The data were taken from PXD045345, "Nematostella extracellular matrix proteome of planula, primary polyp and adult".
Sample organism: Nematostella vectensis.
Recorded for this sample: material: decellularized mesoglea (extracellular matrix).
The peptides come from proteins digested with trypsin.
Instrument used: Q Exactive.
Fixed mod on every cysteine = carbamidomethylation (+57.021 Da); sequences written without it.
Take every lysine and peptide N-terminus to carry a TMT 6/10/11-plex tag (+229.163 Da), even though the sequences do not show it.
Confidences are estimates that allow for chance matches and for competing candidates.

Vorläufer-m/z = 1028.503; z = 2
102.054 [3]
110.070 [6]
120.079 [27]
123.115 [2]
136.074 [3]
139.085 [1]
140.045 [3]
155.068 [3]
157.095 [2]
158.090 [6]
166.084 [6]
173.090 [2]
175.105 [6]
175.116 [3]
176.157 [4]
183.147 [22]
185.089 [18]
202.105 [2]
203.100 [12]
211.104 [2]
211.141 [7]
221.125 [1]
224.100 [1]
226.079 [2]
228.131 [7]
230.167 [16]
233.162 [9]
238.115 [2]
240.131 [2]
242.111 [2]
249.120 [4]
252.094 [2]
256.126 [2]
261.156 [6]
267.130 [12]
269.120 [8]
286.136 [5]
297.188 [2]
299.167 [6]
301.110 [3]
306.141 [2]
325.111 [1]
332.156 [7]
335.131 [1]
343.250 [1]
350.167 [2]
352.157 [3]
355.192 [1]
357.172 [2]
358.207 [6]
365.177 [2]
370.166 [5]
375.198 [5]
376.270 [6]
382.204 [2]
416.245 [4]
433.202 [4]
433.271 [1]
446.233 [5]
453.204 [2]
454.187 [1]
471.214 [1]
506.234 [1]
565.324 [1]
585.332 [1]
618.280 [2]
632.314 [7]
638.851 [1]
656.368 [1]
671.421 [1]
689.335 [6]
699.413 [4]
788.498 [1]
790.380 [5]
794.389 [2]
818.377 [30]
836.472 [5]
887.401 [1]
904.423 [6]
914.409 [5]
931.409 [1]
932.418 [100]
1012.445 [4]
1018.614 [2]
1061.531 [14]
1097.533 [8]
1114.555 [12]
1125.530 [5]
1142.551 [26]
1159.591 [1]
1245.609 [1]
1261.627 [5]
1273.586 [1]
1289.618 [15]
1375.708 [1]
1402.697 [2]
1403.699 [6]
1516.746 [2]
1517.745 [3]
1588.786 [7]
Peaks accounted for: 166.084 = y1 +F | 267.130 = y2 +T | 416.245 = b1 +W | 632.314 = b3 +DT | 689.335 = b4 +G | 818.377 = b5 +E | 932.418 = b6 +N | 1142.551 = b8 +PI | 1289.618 = b9 +F | 1402.697 = b10 +I | 1516.746 = b11 +N | 249.120 = y2-H2O | 350.167 = y3-H2O | 914.409 = b6-H2O | 1012.445 = b7-NH3 | 1125.530 = b8-NH3 | 790.380 = a5 | 904.423 = a6 | 1114.555 = a8 | 1261.627 = a9 | 173.090 = internal AT | 175.105 = internal TT-CO | 183.147 = internal PI-CO | 185.089 = internal TT-H2O | 203.100 = internal TT | 211.141 = internal PI | 228.131 = internal IN | 233.162 = internal IF-CO | 261.156 = internal IF | 299.167 = internal INA | 301.110 = internal GEN | 358.207 = internal PIF | 375.198 = internal FIN | 446.233 = internal FINA | 585.332 = internal PIFIN | 656.368 = internal PIFINA | 102.054 = immonium E | 120.079 = immonium F | 230.167 = whole tag
Rank 1: WDTGENPIFINATTTF
How sure: 90%
Chemical formula: C92[13C]4H139N20[15N]O29 | Calculated monoisotopic mass: 2055.0152 Da | Intensity explained: 71% | Bond coverage: 11 of 15 | Protein match: Integrin beta (NEMVEDRAFT_v1g123281, A7SM23) | Location: 730-745 | Precursor neutral mass: 2054.991 Da | Cleavage: one end was not made by the enzyme